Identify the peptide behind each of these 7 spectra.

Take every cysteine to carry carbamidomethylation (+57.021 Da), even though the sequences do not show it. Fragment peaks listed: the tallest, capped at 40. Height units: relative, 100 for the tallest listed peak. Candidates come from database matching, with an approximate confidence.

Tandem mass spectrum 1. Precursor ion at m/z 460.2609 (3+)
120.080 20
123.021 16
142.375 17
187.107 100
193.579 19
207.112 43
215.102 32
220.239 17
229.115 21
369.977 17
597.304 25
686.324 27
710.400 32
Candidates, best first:
1) DVVELLLAHGANK (90%)
Modifications: none; Intensity explained: 49%; Bond coverage: 3 of 12; Precursor neutral mass: 1377.761 Da
Interpreted peaks: 187.107 [a_2], 215.102 [b_2], 710.400 [y_7], 597.304 [y_6]

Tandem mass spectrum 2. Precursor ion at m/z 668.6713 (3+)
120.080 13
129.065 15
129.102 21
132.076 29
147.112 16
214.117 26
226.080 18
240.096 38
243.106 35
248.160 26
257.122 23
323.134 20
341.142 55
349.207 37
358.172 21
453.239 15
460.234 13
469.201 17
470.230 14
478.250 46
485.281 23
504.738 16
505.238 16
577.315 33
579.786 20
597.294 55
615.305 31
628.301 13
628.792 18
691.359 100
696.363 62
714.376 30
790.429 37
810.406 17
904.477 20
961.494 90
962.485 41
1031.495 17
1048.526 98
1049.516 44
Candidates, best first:
1) QQTLSGVNQSGNVNVETTK (99%)
Modifications: none; Intensity explained: 77%; Bond coverage: 14 of 18; Precursor neutral mass: 2002.992 Da
Interpreted peaks: 691.359 [y_6], 1048.526 [y_10], 961.494 [y_9], 696.363 [b_7-H2O], 341.142 [b_3-NH3], 597.294 [b_6-H2O], 478.250 [y_4], 240.096 [b_2-NH3], 349.207 [y_3], 790.429 [y_7], 243.106 [internal-NQ], 577.315 [y_5], 615.305 [b_6], 714.376 [b_7], 214.117 [internal-VN], 248.160 [y_2], 257.122 [b_2], 129.102 [y_1-H2O], 358.172 [b_3], 904.477 [y_8], 579.786 [y_11-H2O(2+)], 1031.495 [y_10-NH3], 810.406 [b_8-H2O], 147.112 [y_1], 453.239 [b_4-H2O], 460.234 [y_4-H2O]

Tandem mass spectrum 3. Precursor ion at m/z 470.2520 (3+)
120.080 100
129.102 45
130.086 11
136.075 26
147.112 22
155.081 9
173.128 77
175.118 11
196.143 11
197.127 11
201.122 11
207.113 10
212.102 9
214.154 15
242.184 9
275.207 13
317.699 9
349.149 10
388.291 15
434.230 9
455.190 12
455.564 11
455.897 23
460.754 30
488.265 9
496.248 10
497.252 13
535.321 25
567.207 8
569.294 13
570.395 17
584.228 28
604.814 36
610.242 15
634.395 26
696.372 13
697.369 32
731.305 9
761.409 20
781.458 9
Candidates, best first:
1) SLAYNVKDETLR (90%)
Modifications: none; Intensity explained: 26%; Bond coverage: 4 of 11; Precursor neutral mass: 1407.734 Da
Interpreted peaks: 173.128 [a_2], 604.814 [y_10(2+)], 136.075 [Y immonium], 761.409 [y_6], 569.294 [y_9(2+)], 175.118 [y_1], 201.122 [b_2], 349.149 [internal-AYN]

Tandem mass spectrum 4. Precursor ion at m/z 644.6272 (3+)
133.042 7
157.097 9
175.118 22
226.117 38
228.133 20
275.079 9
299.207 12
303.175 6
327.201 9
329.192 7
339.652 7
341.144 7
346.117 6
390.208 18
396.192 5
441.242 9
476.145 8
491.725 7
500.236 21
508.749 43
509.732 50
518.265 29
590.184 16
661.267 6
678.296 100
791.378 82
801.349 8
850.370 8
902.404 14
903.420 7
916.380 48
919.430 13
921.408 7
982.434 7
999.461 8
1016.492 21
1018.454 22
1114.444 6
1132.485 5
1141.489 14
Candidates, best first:
1) VGAVNCAEDPQLCQSQR (99%)
Modifications: only the fixed ones; Intensity explained: 81%; Bond coverage: 13 of 16; Precursor neutral mass: 1930.860 Da
Interpreted peaks: 678.296 [y_5], 791.378 [y_6], 916.380 [b_9], 508.749 [y_8(2+)], 226.117 [internal-PQ], 518.265 [y_4], 175.118 [y_1], 1016.492 [y_8], 500.236 [y_8-NH3(2+)], 228.133 [b_3], 390.208 [y_3], 902.404 [y_7-NH3], 1141.489 [b_11], 919.430 [y_7], 299.207 [a_4], 275.079 [internal-NC], 157.097 [b_2], 327.201 [b_4], 441.242 [b_5], 999.461 [y_8-NH3], 801.349 [b_8], 476.145 [internal-CAED], 341.144 [internal-DPQ], 339.652 [y_5(2+)], 133.042 [C(cam) immonium], 661.267 [y_5-NH3], 303.175 [y_2], 346.117 [internal-NCA], 396.192 [y_6(2+)]

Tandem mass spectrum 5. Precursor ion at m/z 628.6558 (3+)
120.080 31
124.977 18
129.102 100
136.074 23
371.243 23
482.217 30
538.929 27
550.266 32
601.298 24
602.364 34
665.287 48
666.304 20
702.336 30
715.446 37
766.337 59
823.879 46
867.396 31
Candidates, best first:
1) KIFVGGLTSNTTDDLM[Oxidation]R (90%)
Modifications: oxidation on M16; Intensity explained: 58%; Bond coverage: 6 of 16; Precursor neutral mass: 1882.946 Da
Interpreted peaks: 766.337 [y_6], 665.287 [y_5], 715.446 [b_7], 602.364 [b_6], 550.266 [y_4], 867.396 [y_7], 120.080 [F immonium], 482.217 [y_8-H2O(2+)], 702.336 [y_6-CH4SO], 371.243 [b_3-H2O]

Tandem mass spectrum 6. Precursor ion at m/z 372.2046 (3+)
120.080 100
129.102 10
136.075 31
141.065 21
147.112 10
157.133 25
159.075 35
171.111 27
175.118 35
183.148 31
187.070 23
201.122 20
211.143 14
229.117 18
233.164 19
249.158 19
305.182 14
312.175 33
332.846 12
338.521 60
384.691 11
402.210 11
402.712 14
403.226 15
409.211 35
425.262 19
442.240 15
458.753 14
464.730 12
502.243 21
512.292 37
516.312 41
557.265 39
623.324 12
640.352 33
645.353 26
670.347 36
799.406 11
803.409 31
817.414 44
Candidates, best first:
1) TPLYQSLHR (99%)
Modifications: none; Intensity explained: 33%; Bond coverage: 8 of 8; Precursor neutral mass: 1113.592 Da
Interpreted peaks: 338.521 [y_8(3+)], 512.292 [y_4], 175.118 [y_1], 312.175 [y_2], 640.352 [y_5], 803.409 [y_6], 136.075 [Y immonium], 171.111 [a_2], 425.262 [y_3], 458.753 [y_7(2+)], 623.324 [y_5-NH3], 402.210 [y_6(2+)]

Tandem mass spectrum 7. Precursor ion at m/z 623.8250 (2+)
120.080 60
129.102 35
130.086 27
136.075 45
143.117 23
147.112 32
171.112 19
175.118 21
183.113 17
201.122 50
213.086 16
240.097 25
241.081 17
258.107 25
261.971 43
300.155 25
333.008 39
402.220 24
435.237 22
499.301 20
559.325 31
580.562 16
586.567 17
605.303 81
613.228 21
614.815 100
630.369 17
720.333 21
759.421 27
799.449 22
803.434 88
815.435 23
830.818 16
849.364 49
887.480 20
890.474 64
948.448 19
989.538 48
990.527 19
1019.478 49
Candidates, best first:
1) QEVSPFSISPR (99%)
Modifications: none; Intensity explained: 38%; Bond coverage: 5 of 10; Precursor neutral mass: 1245.635 Da
Interpreted peaks: 614.815 [precursor-H2O(2+)], 803.434 [y_7], 890.474 [y_8], 120.080 [F immonium], 989.538 [y_9], 559.325 [y_5], 240.097 [b_2-H2O], 258.107 [b_2], 402.220 [y_7(2+)], 175.118 [y_1], 241.081 [b_2-NH3]

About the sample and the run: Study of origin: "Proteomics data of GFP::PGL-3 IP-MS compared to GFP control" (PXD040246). Organism: Caenorhabditis elegans. Conditions of this sample: material: embryos; treatment: heat stress (26 °C); extract: GFP-Trap immunoprecipitation. Digested with trypsin. Which instrument and fragmentation? Orbitrap Exploris 480 and HCD.